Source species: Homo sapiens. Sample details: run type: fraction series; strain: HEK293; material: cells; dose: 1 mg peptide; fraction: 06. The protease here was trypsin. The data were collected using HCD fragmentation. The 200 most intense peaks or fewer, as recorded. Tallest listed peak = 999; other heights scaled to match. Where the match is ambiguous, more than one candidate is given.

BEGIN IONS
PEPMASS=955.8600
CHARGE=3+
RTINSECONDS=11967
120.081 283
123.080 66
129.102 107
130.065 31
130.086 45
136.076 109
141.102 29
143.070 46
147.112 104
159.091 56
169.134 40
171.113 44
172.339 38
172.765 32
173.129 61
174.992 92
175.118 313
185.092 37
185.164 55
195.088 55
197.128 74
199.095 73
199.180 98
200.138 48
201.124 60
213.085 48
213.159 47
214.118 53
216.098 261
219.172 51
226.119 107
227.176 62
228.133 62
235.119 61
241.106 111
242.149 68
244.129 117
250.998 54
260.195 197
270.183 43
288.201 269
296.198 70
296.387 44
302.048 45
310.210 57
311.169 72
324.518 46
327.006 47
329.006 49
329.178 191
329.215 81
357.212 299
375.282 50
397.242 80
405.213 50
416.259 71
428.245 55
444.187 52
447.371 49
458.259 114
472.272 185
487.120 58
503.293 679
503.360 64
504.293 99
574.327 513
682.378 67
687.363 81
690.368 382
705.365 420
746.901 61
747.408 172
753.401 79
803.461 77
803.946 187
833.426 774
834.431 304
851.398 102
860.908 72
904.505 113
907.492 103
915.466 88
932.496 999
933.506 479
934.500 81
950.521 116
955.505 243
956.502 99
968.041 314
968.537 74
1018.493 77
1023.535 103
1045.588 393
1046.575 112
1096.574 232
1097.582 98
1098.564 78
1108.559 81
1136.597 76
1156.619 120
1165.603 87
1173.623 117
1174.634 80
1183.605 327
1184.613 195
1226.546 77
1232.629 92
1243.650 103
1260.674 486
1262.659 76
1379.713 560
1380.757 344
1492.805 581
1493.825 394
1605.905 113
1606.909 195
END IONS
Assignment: (+43.01)-SILTQPHLYSPVLISQLVQMASQLR
Confidence: 0.99
Mods: carbamylation on the N-terminus | Chemical formula: C128H213N35O37S | Precursor error: -0.0 ppm | Intensity explained: 67% | Backbone bonds with an ion: 18 of 24 | Neutral mass: 2864.558 Da | Stretches of unproven order: S1-I2, Q5-Y9, P11-V12
Fragment annotation: 136.076 immonium Y, 169.134 internal PV-CO, 173.129 internal IS-CO, 175.118 y1, 185.092 internal SP, 185.164 internal VL-CO, 197.128 internal PV, 199.180 internal IL-CO, 200.138 internal VQ-CO, 201.124 internal IS, 213.159 internal VL, 216.098 internal SQ, 226.119 b2-H2O, 227.176 internal IL, 228.133 internal VQ, 235.119 internal PH, 242.149 internal QL, 244.129 b2, 288.201 y2, 310.210 internal PVL, 311.169 internal ISQ-H2O, 329.178 internal ISQ, 329.215 a3, 357.212 b3, 397.242 internal SPVL, 416.259 y3, 458.259 b4, 503.293 y4, 504.293 y4 13C, 574.327 y5, 687.363 y6-H2O, 690.368 b12++, 705.365 y6, 746.901 b13++, 803.461 b14++, 833.426 y7, 834.431 y7 13C, 915.466 y8-NH3, 932.496 y8, 933.506 y8 13C, 1045.588 y9, 1096.574 b9, 1097.582 b9 13C, 1156.619 y10-NH3, 1165.603 b10-H2O, 1173.623 y10, 1174.634 y10 13C, 1183.605 b10, 1184.613 b10 13C, 1243.650 y11-NH3, 1260.674 y11, 1262.659 b11-H2O, 1379.713 b12, 1492.805 b13, 1605.905 b14, 1606.909 b14 13C